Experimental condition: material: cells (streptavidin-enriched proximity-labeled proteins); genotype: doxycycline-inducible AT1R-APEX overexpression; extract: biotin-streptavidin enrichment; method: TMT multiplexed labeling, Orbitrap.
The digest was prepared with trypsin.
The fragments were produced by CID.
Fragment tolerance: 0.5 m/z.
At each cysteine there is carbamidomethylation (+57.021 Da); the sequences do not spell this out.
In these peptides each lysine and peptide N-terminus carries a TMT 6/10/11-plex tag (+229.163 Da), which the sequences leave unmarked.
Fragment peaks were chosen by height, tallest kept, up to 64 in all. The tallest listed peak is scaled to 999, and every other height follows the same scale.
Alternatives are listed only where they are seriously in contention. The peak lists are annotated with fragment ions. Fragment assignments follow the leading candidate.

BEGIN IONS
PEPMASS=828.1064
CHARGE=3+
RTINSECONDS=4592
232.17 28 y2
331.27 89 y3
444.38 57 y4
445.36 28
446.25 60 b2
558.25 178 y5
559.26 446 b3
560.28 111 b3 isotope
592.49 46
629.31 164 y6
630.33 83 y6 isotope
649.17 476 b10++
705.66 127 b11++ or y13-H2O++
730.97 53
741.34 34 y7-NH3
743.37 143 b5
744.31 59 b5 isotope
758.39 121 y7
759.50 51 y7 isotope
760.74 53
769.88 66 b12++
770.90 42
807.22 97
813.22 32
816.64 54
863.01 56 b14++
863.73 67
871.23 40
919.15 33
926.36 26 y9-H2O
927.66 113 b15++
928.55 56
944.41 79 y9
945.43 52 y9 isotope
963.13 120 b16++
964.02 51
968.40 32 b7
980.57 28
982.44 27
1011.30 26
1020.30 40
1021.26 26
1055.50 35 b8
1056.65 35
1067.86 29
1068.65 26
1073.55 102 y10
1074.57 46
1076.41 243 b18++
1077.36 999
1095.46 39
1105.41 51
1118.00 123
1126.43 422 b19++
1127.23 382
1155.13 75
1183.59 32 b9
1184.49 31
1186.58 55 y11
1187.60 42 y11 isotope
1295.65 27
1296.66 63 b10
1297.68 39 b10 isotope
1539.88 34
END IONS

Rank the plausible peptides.
* SEIPSPQSQLLEDAEANLVGR: 0.99

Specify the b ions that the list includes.
b2, b3, b5, b7, b8, b9, b10, b12, b14, b15, b16, b18 and b19.

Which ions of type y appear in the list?
y2, y3, y4, y5, y6, y7, y9, y10 and y11.

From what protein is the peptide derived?
Neurabin-1 (PPP1R9A, Q9ULJ8), residues 334 to 354.